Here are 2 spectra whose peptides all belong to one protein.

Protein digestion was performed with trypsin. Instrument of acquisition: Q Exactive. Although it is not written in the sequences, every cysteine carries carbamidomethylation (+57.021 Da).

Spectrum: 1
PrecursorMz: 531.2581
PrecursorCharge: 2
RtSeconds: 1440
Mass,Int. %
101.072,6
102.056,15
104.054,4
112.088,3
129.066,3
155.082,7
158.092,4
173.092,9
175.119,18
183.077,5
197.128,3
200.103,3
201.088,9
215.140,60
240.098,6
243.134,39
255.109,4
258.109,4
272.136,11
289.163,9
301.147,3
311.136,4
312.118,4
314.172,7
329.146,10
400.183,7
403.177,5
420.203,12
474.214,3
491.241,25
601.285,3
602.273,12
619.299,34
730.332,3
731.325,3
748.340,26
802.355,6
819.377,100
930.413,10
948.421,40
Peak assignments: y1+ +R = 175.119 | y2+ +N = 289.163 | y3+ +M = 420.203 | y4+ +A = 491.241 | y5+ +Q = 619.299 | y6+ +E = 748.340 | y7+ +A = 819.377 | y8+ +E = 948.421 | b2+ +IE = 243.134 | b3+ +A = 314.172 | y1-NH3+ = 158.092 | y2-NH3+ = 272.136 | y3-NH3+ = 403.177 | y4-NH3+ = 474.214 | y5-NH3+ = 602.273 | y6-H2O+ = 730.332 | y7-NH3+ = 802.355 | y8-H2O+ = 930.413 | a2+ = 215.140 | int(EA-CO) = 173.092 | int(EA-H2O) = 183.077 | int(QA) = 200.103 | int(EA) = 201.088 | int(EQ-H2O) = 240.098 | int(EQ) = 258.109 | int(AEQ-H2O) = 311.136 | int(AEQ) = 329.146 | int(AEQA) = 400.183 | immonium Q = 101.072 | immonium E = 102.056 | immonium M = 104.054 | immonium R-NH3 = 112.088
Candidate peptides:
1. IEAEQAMNR [confident]

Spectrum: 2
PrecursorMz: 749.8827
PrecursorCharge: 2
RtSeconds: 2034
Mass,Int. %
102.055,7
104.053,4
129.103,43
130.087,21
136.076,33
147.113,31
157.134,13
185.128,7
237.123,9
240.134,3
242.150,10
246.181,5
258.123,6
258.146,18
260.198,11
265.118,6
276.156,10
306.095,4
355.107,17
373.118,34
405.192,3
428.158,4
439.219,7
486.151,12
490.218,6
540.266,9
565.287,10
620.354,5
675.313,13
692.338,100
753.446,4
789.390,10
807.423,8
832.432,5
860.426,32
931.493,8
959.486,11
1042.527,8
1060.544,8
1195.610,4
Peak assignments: y1+ +K = 147.113 | y2+ +E = 276.156 | y3+ +Y = 439.219 | y4+ +T = 540.266 | y7+ +PAV = 807.423 | b6+ = 692.338 | b7+ +P = 789.390 | b8+ +A = 860.426 | b9+ +V = 959.486 | b10+ +T = 1060.544 | y1-H2O+ = 129.103 | y1-NH3+ = 130.087 | y2-H2O+ = 258.146 | b6-NH3+ = 675.313 | b10-H2O+ = 1042.527 | a8+ = 832.432 | int(TY-CO) = 237.123 | int(TY) = 265.118 | immonium E = 102.055 | immonium Y = 136.076
Candidate peptides:
1. RSGIYDPAVTYEK [confident]

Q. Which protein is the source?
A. DUF4398 domain-containing protein (HMPREF9195_01441, A0AA87NM54, Treponema medium).

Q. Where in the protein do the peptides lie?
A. IEAEQAMNR (77-85), RSGIYDPAVTYEK (220-232).

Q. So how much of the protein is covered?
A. The peptides include 22 of the 238 residues of the protein (9%).